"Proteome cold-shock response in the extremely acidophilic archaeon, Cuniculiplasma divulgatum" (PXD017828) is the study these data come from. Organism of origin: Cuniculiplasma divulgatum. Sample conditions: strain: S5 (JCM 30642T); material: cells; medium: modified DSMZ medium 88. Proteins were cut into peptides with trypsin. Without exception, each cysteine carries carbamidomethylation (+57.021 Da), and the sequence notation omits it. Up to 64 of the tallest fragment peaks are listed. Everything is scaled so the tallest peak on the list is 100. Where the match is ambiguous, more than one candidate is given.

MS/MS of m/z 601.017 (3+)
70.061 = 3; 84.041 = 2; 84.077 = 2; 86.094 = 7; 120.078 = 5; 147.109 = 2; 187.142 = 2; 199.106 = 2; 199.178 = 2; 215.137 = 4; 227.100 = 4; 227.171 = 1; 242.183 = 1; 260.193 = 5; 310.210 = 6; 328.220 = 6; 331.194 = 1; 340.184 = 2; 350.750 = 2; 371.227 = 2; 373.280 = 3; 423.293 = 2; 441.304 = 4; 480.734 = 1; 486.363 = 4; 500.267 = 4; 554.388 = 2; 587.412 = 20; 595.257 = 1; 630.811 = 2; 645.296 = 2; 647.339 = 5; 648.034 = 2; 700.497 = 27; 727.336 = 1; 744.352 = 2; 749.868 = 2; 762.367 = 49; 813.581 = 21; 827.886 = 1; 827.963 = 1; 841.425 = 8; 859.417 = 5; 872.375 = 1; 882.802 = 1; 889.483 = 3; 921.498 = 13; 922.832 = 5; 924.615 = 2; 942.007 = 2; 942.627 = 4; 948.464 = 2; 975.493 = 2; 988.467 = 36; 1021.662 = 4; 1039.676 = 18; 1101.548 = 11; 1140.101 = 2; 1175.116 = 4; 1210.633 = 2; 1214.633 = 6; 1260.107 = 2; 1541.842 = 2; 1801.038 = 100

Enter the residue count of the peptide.
15 residues in total.

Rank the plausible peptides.
KLEEFDPELLTLIIK
Est. probability: 99%

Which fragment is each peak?
ion	m/z
p+	1801.038
b6+	762.367
b8+	988.467
y6+	700.497
y7+	813.581
y5+	587.412
y9+	1039.676
b9+	1101.548
Imm-L/I	86.094
internal LLT	328.220
b10+	1214.633
internal LLT-H2O	310.210
y2+	260.193
b5+	647.339
b7+	859.417
Imm-F	120.078
y4+	486.363
internal PE	227.100
internal LT	215.137
internal LLTL	441.304
b4+	500.267
y8+	942.627
y9-H2O+	1021.662
y3+	373.280
b6-H2O+	744.352
b3+	371.227
b13+	1541.842
internal PE-CO	199.106
y3++	187.142
internal PEL	340.184
y8-H2O+	924.615
y6++	350.750
b14++	827.963
b2+	242.183